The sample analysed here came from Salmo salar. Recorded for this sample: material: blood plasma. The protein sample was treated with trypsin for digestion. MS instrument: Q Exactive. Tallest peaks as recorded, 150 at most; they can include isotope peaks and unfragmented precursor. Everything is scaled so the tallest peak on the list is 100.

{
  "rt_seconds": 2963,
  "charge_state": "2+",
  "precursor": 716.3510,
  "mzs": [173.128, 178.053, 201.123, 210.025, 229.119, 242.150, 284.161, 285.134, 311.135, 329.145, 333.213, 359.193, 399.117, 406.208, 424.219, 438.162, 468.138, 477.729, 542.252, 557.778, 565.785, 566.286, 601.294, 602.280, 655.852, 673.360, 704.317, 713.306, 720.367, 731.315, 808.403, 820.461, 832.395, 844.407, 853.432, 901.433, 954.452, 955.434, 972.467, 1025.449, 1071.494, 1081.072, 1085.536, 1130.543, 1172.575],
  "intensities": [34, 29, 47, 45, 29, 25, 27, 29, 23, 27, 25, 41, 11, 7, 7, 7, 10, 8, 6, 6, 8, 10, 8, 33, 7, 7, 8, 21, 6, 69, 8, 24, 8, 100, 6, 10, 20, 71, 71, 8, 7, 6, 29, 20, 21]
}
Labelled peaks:
173.128 int. SL-CO
201.123 int. SL
242.150 int. LQ
329.145 b4-H2O
333.213 y3
399.117 int. EN[Ammonia-loss]GD
477.729 y9-H2O++
602.280 y6
713.306 y7-H2O
731.315 y7
844.407 y8
954.452 y9-H2O
955.434 y9-NH3
972.467 y9
1085.536 y10
1172.575 y11
Peptide call: ASTSLQLEN[Ammonia-loss]GDSVK, 70%; or anything else, 30%
Precursor neutral mass: 1430.687 Da